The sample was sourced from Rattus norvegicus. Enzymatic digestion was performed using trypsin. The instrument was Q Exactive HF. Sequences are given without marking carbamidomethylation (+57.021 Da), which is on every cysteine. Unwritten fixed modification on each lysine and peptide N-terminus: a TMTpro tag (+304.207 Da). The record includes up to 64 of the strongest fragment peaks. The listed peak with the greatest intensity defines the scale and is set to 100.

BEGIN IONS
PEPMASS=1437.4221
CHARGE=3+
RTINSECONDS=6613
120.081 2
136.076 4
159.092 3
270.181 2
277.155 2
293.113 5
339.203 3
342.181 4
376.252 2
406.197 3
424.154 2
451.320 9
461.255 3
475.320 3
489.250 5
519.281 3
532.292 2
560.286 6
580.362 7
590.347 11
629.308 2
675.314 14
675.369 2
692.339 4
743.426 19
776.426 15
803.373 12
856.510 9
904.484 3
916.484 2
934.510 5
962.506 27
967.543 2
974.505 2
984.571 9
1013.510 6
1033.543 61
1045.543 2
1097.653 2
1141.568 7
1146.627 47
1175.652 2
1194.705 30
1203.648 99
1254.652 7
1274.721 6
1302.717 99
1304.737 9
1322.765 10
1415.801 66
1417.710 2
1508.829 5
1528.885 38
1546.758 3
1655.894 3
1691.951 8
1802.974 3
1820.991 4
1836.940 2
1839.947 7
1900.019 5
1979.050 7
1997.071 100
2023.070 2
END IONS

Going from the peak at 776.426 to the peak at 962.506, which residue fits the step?
Observed difference: 186.080. Matching residue: tryptophan (W). Residue mass: 186.079.

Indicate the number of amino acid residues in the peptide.
Residues: 32.

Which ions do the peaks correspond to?
Imm-F = 120.081, Imm-Y = 136.076, Imm-W = 159.092, int. LGV = 270.181, int. IY = 277.155, int. YE = 293.113, int. QPI = 339.203, int. PPF = 342.181, b(1) = 376.252, int. IYE = 406.197, int. YEM = 424.154, y(1) = 451.320, b(2) = 475.320, int. PPFF = 489.250, int. LIYE = 519.281, int. PPFFA = 560.286, y(2) = 580.362, b(3) = 590.347, int. PPFFAD = 675.314, y(3) = 743.426, b(4) = 776.426, y(4) = 856.510, a(5) = 934.510, b(5) = 962.506, y(5)-NH3 = 967.543, y(5) = 984.571, b(6) = 1033.543, y(6) = 1097.653, b(7) = 1146.627, a(8) = 1175.652, y(7) = 1194.705, b(8) = 1203.648, a(9) = 1274.721, b(9) = 1302.717, y(8) = 1322.765, b(10) = 1415.801, y(10) = 1508.829, b(11) = 1528.885, y(11) = 1655.894, b(12) = 1691.951, y(12) = 1802.974, b(13) = 1820.991, y(13) = 1900.019, y(14)-H2O = 1979.050, y(14) = 1997.071, b(15) = 2023.070

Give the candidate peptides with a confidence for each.
AVDWWALGVLIYEMAAGYPPFFADQPIQIYEK
ID confidence: near certain, 99%
Not ruled out: none

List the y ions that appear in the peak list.
y1, y2, y3, y4, y5, y6, y7, y8, y10, y11, y12, y13 and y14.